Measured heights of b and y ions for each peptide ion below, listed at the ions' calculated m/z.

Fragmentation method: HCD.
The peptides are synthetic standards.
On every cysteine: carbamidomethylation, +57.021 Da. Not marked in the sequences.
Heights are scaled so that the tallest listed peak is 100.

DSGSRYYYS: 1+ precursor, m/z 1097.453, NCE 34
-----
203.066/2 "b2"
260.088/2 "b3"
269.113/6 "y2"
347.120/5 "b4"
432.177/1 "y3"
503.221/24 "b5"
666.284/6 "b6"
751.341/3 "y5"
829.348/6 "b7"
838.373/1 "y6"
895.394/9 "y7"
982.427/100 "y8"
992.411/14 "b8"
-----

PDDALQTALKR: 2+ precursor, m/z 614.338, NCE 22
-----
175.119/31 "y1"
213.087/16 "b2"
303.214/11 "y2"
328.114/33 "b3"
399.151/35 "b4"
415.266/1 "y7++"
416.298/11 "y3"
450.785/16 "y8++"
487.335/16 "y4"
508.298/100 "y9++"
512.235/31 "b5"
565.812/25 "y10++"
588.383/42 "y5"
640.294/23 "b6"
716.441/59 "y6"
741.341/5 "b7"
812.378/4 "b8"
829.525/27 "y7"
900.562/17 "y8"
925.463/7 "b9"
1015.589/14 "y9"
1053.557/8 "b10"
1130.616/8 "y10"
-----

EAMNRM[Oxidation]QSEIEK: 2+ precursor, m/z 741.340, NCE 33
-----
147.113/100 "y1"
201.087/22 "b2"
276.155/97 "y2"
389.239/49 "y3"
482.702/8 "b8++"
518.282/13 "y4"
547.224/23 "b9++"
575.780/7 "y9++"
602.271/14 "b5"
603.766/9 "b10++"
605.314/15 "y5"
641.300/10 "y10++"
668.287/6 "b11++"
676.818/26 "y11++"
749.307/6 "b6"
877.365/16 "b7"
880.408/5 "y7"
964.398/12 "b8"
1093.440/86 "b9"
1150.552/4 "y9"
1206.524/48 "b10"
1281.593/3 "y10"
1335.567/38 "b11"
-----

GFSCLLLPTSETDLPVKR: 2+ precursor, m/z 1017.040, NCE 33
-----
175.119/10 "y1"
205.097/3 "b2"
292.129/4 "b3"
303.214/2 "y2"
452.160/2 "b4"
499.335/12 "y4"
565.244/8 "b5"
573.312/1 "y10++"
612.419/34 "y5"
621.838/4 "y11++"
678.328/8 "b6"
791.412/1 "b7"
828.494/5 "y7"
957.536/2 "y8"
1044.568/4 "y9"
1145.616/5 "y10"
1242.669/100 "y11"
1355.753/22 "y12"
1468.837/10 "y13"
1581.921/1 "y14"
-----

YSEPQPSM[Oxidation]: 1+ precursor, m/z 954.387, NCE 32
-----
166.053/10 "y1"
253.085/17 "y2"
350.138/100 "y3"
380.145/4 "b3"
575.249/24 "y5"
605.257/4 "b5"
-----

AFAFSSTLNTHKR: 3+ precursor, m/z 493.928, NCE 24
-----
175.119/3 "y1"
219.113/24 "b2"
290.150/6 "b3"
303.214/1 "y2"
435.251/2 "y7++"
478.767/6 "y8++"
522.283/24 "y9++"
595.817/38 "y10++"
631.336/100 "y11++"
655.363/2 "y5"
704.870/6 "y12++"
768.448/1 "y6"
956.527/1 "y8"
1043.559/2 "y9"
-----

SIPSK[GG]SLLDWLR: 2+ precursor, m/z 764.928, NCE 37
-----
175.119/29 "y1"
201.123/8 "b2"
288.203/7 "y2"
474.282/64 "y3"
572.827/6 "y8++"
589.309/30 "y4"
616.343/6 "y9++"
627.346/7 "b5"
664.870/66 "y10++"
702.393/36 "y5"
815.477/32 "y6"
902.509/100 "y7"
1144.647/31 "y8"
1231.679/53 "y9"
1241.652/5 "b10"
1328.732/57 "y10"
-----

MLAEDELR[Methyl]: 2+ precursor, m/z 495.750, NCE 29
-----
189.135/6 "y1"
245.132/21 "b2"
302.219/5 "y2"
316.169/4 "b3"
430.230/2 "y7++"
431.261/6 "y3"
546.288/13 "y4"
675.331/21 "y5"
746.368/100 "y6"
859.452/18 "y7"
-----

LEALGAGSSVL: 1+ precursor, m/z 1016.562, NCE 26
-----
243.134/10 "b2"
314.171/49 "b3"
427.255/19 "b4"
462.256/8 "y5"
484.277/19 "b5"
533.293/35 "y6"
555.314/83 "b6"
590.314/100 "y7"
612.335/54 "b7"
699.367/84 "b8"
703.398/57 "y8"
774.436/43 "y9"
786.399/57 "b9"
885.468/76 "b10"
903.478/6 "y10"
-----

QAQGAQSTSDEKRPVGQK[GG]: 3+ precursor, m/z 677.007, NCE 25
-----
200.103/14 "b2"
261.156/7 "y1"
328.162/8 "b3"
446.236/3 "y3"
463.780/4 "y7++"
528.301/4 "y8++"
629.331/6 "y10++"
642.357/5 "y5"
679.855/12 "y11++"
723.371/31 "y12++"
787.400/48 "y13++"
822.919/26 "y14++"
851.429/100 "y15++"
884.932/10 "b17++"
915.459/60 "y16++"
950.977/13 "y17++"
-----

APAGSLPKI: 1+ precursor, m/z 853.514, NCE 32
-----
169.097/18 "b2"
240.134/8 "b3"
260.197/22 "y2"
297.156/12 "b4"
357.250/100 "y3"
384.188/28 "b5"
470.334/10 "y4"
497.272/47 "b6"
614.387/14 "y6"
685.424/4 "y7"
722.420/6 "b8"
782.477/13 "y8"
-----

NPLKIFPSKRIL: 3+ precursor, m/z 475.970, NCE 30
-----
212.103/10 "b2"
245.186/2 "y2"
265.195/2 "y4++"
325.187/13 "b3"
357.237/92 "y6++"
401.287/10 "y3"
430.771/37 "y7++"
453.282/6 "b4"
487.313/29 "y8++"
529.382/19 "y4"
551.361/67 "y9++"
566.366/12 "b5"
591.361/23 "b10++"
607.903/58 "y10++"
616.414/44 "y5"
647.903/6 "b11++"
656.429/73 "y11++"
713.467/100 "y6"
860.535/23 "y7"
973.619/12 "y8"
-----

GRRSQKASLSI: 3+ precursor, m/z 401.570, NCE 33
-----
132.102/95 "y1"
185.619/2 "b3++"
214.130/3 "b2"
219.134/64 "y2"
229.135/2 "b4++"
293.164/7 "b5++"
357.212/20 "b6++"
370.231/6 "b3"
392.730/17 "b7++"
436.246/58 "b8++"
457.263/27 "b4"
492.789/76 "b9++"
536.305/100 "b10++"
585.322/17 "b5"
713.417/1 "b6"
784.454/3 "b7"
871.486/4 "b8"
-----